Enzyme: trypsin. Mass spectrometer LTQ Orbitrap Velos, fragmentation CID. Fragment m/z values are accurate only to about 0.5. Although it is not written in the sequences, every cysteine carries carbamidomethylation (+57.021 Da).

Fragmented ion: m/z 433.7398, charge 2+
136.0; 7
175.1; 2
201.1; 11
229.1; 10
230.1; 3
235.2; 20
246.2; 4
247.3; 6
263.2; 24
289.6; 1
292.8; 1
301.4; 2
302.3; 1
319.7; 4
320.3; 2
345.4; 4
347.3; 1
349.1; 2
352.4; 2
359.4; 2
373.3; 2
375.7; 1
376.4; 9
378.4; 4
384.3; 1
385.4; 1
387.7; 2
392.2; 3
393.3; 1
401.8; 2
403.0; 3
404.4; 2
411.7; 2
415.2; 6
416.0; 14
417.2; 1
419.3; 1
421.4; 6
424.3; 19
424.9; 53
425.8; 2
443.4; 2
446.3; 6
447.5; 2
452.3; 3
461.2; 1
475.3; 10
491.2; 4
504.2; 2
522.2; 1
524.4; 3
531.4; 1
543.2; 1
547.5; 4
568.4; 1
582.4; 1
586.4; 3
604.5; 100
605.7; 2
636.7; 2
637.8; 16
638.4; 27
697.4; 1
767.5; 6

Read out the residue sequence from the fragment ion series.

The precursor's neutral mass is 865.465 Da, given m/z 433.7398 and charge 2+.

Reading the y ions from the C-terminus, with water plus a proton (19.018) as the start:
y1 175.1: +156.1 = R
y3 345.4: +170.3 = a mass that would fit A + V, or G + L/I
y5 547.5: +202.1 = a mass that would fit A + M, or D + S, or T + T
y6 604.5: +57.0 = G
y7 767.5: +163.0 = Y
The gap from the last y ion to the whole peptide (MH+) is 99.0, which corresponds to V

For the b series, read from the N-terminus and start from a proton (1.007):
b2 263.2: +262.2 = a mass that would fit D + F, or D + M(+15.99), or M + M, or V + Y
b4 421.4: +158.2 = a mass that would fit A + S, or G + T

Joining the ladders at b 421.4 and y 547.5: 101.4 = T
Joining the ladders at b 421.4 and y 345.4: 100.7 = T

Partial sequence: VYGTT[170.3]R.

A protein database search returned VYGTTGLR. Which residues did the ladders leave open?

The gap of 170.3 is GL, calculated 170.106.
Calculated mass 865.466 Da; observed 865.465 Da.

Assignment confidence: 99%
Ion assignments:
| m/z | ion |
|---|---|
| 175.1 | y(1) |
| 345.4 | y(3) |
| 547.5 | y(5) |
| 604.5 | y(6) |
| 767.5 | y(7) |
| 263.2 | b(2) |
| 421.4 | b(4) |
| 586.4 | y(6)-18 |
| 246.2 | b(2)-17 |
| 235.2 | a(2) |
| 424.9 | parent-18^2+ |
| 605.7 | y(6) 13C |